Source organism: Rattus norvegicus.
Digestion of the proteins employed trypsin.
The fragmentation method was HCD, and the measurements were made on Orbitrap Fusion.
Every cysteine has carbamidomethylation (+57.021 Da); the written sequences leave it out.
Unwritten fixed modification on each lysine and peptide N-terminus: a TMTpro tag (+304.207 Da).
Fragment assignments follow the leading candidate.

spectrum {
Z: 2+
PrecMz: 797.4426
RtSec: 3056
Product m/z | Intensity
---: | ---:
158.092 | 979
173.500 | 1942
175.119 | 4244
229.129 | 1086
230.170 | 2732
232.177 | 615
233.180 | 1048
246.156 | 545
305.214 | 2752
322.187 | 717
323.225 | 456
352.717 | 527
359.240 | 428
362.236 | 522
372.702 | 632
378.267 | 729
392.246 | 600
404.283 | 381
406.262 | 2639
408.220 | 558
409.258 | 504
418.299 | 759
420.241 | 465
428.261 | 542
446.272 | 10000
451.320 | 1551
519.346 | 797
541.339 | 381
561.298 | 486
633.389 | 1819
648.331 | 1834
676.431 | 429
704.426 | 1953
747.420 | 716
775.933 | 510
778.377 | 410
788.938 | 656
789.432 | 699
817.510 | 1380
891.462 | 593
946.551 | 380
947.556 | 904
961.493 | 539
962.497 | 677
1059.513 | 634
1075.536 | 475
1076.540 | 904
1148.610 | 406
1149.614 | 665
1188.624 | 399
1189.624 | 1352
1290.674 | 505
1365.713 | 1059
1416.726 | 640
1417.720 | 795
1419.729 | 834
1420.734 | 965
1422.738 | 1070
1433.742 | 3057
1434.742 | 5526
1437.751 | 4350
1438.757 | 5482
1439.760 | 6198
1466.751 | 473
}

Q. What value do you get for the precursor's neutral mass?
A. 1592.871 Da. Working: subtract the proton mass 1.00728 from the m/z, then multiply by 2.

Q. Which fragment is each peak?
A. 175.119 is y1; 246.156 is y2; 359.240 is y3; 446.272 is y4; 561.298 is y5; 648.331 is y6; 961.493 is y9; 1075.536 is y10; 1188.624 is y11; 406.262 is b1; 519.346 is b2; 633.389 is b3; 704.426 is b4; 817.510 is b5; 946.551 is b6; 1148.610 is b8; 158.092 is y1-NH3; 229.129 is y2-NH3; 428.261 is y4-H2O; 378.267 is a1; 676.431 is a4; 305.214 is tag ion

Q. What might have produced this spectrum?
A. TLNALESDSLAR
Confidence: almost certain, 99%

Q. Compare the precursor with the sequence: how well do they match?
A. m/z (calc) = 797.4420; error = +0.8 ppm.